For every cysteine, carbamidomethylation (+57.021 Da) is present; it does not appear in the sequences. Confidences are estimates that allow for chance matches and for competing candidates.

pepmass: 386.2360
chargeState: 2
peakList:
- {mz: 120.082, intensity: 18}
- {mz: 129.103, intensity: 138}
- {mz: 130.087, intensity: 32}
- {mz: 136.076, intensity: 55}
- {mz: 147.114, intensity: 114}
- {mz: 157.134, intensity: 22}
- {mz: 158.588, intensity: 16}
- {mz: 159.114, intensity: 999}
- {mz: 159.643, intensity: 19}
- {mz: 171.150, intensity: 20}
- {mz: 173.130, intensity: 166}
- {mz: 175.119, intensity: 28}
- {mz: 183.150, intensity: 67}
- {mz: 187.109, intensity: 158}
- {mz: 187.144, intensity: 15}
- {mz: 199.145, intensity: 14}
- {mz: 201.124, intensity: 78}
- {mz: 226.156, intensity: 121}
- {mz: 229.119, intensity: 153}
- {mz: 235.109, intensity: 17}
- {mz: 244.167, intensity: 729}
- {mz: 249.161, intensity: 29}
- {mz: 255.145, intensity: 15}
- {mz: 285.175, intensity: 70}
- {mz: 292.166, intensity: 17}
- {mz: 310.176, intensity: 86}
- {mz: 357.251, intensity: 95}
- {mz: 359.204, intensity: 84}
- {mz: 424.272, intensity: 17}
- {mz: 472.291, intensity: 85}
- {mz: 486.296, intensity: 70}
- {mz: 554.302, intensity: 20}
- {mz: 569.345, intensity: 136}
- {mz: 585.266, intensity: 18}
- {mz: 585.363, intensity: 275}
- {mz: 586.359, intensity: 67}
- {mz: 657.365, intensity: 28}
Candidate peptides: {"SVVEIPK": 0.99}
Formula: C35H62N8O11
Precursor mass error: +4.7 ppm
Explained intensity: 73%
Bonds covered: 5 of 6
Order not fixed by the main ion series: S1-V2
Interpreted peaks: 129.103 y1-H2O; 130.087 y1-NH3; 147.114 y1; 159.114 a2; 171.150 int(VV-CO); 187.109 b2; 199.145 int(VV); 201.124 int(VE-CO); 226.156 y2-H2O; 229.119 int(VE); 244.167 y2; 357.251 y3; 486.296 y4; 585.363 y5

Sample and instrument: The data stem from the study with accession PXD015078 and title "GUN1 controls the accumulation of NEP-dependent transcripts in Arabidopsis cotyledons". Source species: Arabidopsis thaliana. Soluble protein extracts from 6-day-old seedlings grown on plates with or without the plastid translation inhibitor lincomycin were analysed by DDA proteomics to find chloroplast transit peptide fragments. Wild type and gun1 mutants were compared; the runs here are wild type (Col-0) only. The enzyme used for digestion was trypsin. Measurements were performed with Q Exactive as the instrument.